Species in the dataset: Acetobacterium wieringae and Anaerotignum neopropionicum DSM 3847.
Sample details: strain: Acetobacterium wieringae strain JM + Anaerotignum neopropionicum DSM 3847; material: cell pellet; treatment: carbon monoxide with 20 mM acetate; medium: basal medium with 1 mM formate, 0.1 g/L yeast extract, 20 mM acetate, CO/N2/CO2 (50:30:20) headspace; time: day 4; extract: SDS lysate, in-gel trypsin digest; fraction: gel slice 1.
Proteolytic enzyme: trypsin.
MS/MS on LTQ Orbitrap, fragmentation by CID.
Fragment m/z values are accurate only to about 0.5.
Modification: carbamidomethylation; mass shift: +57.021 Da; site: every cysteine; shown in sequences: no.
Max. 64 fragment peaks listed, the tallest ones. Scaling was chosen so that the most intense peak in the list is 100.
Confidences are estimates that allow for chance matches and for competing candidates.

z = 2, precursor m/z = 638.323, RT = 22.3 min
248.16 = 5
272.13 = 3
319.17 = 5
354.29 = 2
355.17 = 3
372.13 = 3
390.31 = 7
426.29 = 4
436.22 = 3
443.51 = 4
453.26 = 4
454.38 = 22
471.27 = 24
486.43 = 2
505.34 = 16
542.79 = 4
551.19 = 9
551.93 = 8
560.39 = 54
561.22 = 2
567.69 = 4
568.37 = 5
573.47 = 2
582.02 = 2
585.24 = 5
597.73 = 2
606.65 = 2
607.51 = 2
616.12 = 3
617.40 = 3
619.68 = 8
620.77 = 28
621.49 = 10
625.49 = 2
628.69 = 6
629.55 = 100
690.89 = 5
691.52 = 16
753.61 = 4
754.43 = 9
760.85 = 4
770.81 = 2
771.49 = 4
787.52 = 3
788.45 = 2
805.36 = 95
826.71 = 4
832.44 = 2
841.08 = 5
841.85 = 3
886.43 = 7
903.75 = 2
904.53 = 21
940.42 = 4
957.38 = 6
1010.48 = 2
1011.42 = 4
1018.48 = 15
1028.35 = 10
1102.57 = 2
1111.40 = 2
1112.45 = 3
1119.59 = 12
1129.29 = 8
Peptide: GVTNVNWDAATK
Reliability: 0.99
Molecular formula: C55H86N16O19
Calculated monoisotopic mass: 1274.6255 Da
Backbone bonds with an ion: 9 of 11
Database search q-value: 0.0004
Protein's organism: Anaerotignum neopropionicum
Observed mass: 1274.631 Da
Order not fixed by the main ion series: G1-V2, T11-K12
Annotation: 248.16 is y2, 319.17 is y3, 390.31 is y4, 505.34 is y5, 691.52 is y6, 805.36 is y7, 904.53 is y8, 1018.48 is y9, 1119.59 is y10, 560.39 is y10++, 471.27 is b5, 585.24 is b6, 771.49 is b7, 957.38 is b9, 1028.35 is b10, 787.52 is y7-H2O, 551.19 is y10-H2O++, 355.17 is b4-NH3, 453.26 is b5-H2O, 454.38 is b5-NH3, 568.37 is b6-NH3, 754.43 is b7-NH3, 940.42 is b9-NH3, 1010.48 is b10-H2O, 1011.42 is b10-NH3, 1111.40 is b11-H2O, 1112.45 is b11-NH3, 629.55 is precursor-H2O++